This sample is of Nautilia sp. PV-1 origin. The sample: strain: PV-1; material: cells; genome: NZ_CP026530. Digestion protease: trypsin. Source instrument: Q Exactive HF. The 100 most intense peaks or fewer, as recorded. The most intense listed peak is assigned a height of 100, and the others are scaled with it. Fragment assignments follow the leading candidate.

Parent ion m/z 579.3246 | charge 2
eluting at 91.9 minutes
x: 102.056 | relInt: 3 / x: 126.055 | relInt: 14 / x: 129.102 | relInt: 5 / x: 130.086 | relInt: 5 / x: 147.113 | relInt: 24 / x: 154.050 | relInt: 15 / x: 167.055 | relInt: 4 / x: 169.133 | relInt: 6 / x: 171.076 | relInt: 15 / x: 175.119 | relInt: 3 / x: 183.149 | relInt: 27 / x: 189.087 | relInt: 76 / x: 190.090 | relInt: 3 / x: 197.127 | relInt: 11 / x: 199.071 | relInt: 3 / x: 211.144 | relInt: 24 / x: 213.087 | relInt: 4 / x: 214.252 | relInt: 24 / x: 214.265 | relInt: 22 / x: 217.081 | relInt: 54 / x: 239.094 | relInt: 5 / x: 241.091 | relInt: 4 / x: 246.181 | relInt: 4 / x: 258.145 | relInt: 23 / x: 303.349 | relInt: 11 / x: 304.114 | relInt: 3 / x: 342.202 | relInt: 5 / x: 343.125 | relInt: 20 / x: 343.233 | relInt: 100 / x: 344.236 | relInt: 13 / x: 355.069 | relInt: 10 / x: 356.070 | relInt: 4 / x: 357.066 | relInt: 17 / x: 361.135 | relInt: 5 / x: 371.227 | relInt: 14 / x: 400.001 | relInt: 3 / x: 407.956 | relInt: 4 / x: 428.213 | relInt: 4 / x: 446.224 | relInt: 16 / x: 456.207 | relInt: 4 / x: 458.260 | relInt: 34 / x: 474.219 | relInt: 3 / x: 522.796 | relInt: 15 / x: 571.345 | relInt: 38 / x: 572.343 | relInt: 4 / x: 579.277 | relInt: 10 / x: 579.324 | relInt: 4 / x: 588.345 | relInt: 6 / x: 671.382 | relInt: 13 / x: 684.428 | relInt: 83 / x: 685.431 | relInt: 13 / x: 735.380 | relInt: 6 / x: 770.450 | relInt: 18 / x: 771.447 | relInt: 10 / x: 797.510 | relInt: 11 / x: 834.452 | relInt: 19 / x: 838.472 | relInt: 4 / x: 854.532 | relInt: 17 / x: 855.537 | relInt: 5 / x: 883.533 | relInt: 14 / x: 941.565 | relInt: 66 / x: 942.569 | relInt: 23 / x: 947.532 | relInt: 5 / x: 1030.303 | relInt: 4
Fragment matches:
| m/z | ion |
|---|---|
| 343.233 | y3 |
| 684.428 | y6 |
| 189.087 | a2 |
| 941.565 | y9 |
| 217.081 | b2 |
| 571.345 | y5 |
| 458.260 | y4 |
| 147.113 | y1 |
| 942.569 | y9 iso1 |
| 258.145 | internal SGI |
| 343.125 | b4-H2O |
| 854.532 | y8 |
| 446.224 | a5 |
| 371.227 | internal SGII |
| 344.236 | y3 iso1 |
| 685.431 | y6 iso1 |
| 197.127 | internal PV |
| 797.510 | y7 |
| 169.133 | internal PV-CO |
| 361.135 | b4 |
| 129.102 | y1-H2O |
| 342.202 | internal IID |
| 855.537 | y8 iso1 |
| 130.086 | y1-NH3 |
| 213.087 | internal DP |
| 579.324 | prec++ |
| 456.207 | b5-H2O |
| 572.343 | y5 iso1 |
| 246.181 | y2 |
| 199.071 | b2-H2O |
| 474.219 | b5 |
| 190.090 | a2 iso1 |
| 304.114 | b3 |
| 102.056 | immonium E |
Best match: SESGIIIDPVK
ID confidence: high, 99%
PTMs: none | Calculated monoisotopic mass: 1156.6340 Da | Error: +0.6 ppm | Protein: Inosine-5'-monophosphate dehydrogenase (guaB, B9L902) | Location: 88-98 | Measured neutral mass: 1156.635 Da | Order not fixed by the main ion series: S1-E2
Apparently also in the isolation window: LPIVM[Oxidation]TVVNR [z=2] - y1 175.119, b2 211.144, y5 588.345, b6 671.382, y6 735.380, b7 770.450, y7 834.452, y8 947.532